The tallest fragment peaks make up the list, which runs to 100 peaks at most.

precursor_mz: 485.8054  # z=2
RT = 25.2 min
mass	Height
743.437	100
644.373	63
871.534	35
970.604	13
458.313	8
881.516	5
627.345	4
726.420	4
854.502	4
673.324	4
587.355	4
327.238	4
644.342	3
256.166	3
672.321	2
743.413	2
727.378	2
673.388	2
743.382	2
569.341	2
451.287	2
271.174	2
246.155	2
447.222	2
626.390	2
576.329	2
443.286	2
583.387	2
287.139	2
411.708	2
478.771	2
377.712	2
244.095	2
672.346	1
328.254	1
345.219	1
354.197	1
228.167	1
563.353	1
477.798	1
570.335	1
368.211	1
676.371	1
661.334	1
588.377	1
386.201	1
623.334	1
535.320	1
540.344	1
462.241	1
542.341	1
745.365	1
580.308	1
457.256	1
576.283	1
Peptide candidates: {"VKVGELGLR": "confident, 99%"}
Formula: C43H79N13O12 | Intensity explained: 78% | Bonds covered: 6 of 8 | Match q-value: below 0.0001 | Protein match: Metalloprotease MmpA (mmpA, Q9A710) | Residues: 226-234 | Taxon: Caulobacter vibrioides | Stretches of unproven order: G7-R9
Peak identities: 345.219 is y3; 458.313 is y4; 587.355 is y5; 644.373 is y6; 743.437 is y7; 871.534 is y8; 228.167 is b2; 327.238 is b3; 626.390 is b6; 271.174 is y2-NH3; 569.341 is y5-H2O; 570.335 is y5-NH3; 627.345 is y6-NH3; 726.420 is y7-NH3; 854.502 is y8-NH3; 970.604 is precursor

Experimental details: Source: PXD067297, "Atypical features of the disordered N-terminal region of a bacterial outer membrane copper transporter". Material from Caulobacter vibrioides NA1000 was analysed. Sample conditions: strain: NA1000; medium: PYE. The proteins had been digested by trypsin. Acquired on timsTOF Pro.